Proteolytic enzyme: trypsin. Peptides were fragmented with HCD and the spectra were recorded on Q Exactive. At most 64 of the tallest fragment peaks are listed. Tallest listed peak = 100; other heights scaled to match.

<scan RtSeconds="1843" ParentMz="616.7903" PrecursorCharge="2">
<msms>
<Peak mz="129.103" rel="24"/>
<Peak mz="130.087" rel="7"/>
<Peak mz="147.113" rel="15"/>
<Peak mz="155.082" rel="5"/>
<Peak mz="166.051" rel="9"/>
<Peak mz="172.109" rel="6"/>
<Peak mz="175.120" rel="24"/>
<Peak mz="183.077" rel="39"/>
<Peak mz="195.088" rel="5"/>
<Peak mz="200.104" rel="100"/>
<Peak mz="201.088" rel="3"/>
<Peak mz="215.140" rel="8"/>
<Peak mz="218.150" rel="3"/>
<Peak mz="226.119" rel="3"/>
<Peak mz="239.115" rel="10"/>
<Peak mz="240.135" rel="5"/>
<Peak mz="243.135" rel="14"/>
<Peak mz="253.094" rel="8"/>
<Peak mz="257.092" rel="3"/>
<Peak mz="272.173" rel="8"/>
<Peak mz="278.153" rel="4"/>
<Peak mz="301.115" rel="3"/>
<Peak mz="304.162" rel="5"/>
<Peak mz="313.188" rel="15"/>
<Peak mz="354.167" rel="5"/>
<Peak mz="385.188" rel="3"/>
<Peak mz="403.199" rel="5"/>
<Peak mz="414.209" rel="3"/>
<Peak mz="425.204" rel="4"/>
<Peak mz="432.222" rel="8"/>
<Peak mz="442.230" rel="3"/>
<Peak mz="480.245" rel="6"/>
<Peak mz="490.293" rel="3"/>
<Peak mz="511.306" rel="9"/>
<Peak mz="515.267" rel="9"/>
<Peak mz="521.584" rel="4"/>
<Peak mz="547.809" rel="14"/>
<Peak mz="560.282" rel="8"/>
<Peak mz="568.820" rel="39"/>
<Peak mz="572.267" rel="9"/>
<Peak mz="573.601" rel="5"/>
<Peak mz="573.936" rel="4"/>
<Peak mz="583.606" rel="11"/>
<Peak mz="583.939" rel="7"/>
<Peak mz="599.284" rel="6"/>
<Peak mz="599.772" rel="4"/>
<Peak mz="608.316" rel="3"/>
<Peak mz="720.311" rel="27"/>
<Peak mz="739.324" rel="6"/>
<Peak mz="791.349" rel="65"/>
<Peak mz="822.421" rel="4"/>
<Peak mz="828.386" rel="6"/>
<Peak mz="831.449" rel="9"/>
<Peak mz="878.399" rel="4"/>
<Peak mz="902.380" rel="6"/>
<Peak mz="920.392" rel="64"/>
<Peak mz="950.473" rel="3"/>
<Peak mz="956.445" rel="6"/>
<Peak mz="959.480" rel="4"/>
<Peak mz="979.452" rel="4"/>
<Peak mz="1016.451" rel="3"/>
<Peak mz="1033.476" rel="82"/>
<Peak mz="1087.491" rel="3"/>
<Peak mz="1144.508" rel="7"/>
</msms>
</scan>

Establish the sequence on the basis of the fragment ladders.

Precursor m/z = 616.7903, charge = 2+, neutral mass = 1231.566 Da.

y ladder (C-terminus first), start = water + proton (19.018):
y1 175.120: +156.102 = R
y2 304.162: +129.042 = E
y3 432.222: +128.060 = Q
y4 560.282: +128.060 = Q
y5 720.311: +160.029 = C(+57.02)
y6 791.349: +71.038 = A
y7 920.392: +129.043 = E
y8 1033.476: +113.084 = L/I
Remaining mass between the last y ion and MH+: 199.10 = a gap consistent with A + Q

b series (read from the N-terminus; start 1.007, a proton):
b2 200.104: +199.097 = a gap consistent with A + Q
b3 313.188: +113.084 = L/I
b4 442.230: +129.042 = E

That gives [gap 199.097]LEAC(cam)QQER; these steps do not settle the rest. Read L as L or I.

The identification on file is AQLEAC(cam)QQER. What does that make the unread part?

- AQ: calculated 199.096, observed 199.097
Peptide mass: 1231.562 Da (calculated).

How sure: 99%
Fragment annotation: 175.120 is y1, 304.162 is y2, 432.222 is y3, 560.282 is y4, 720.311 is y5, 791.349 is y6, 920.392 is y7, 1033.476 is y8, 200.104 is b2, 313.188 is b3, 442.230 is b4, 414.209 is y3-18, 902.380 is y7-18, 1016.451 is y8-17, 1144.508 is y9-17, 572.267 is y9-18^2, 183.077 is b2-17, 425.204 is b4-17, 172.109 is a2, 201.088 is int. EA, 215.140 is int. LE-28, 243.135 is int. LE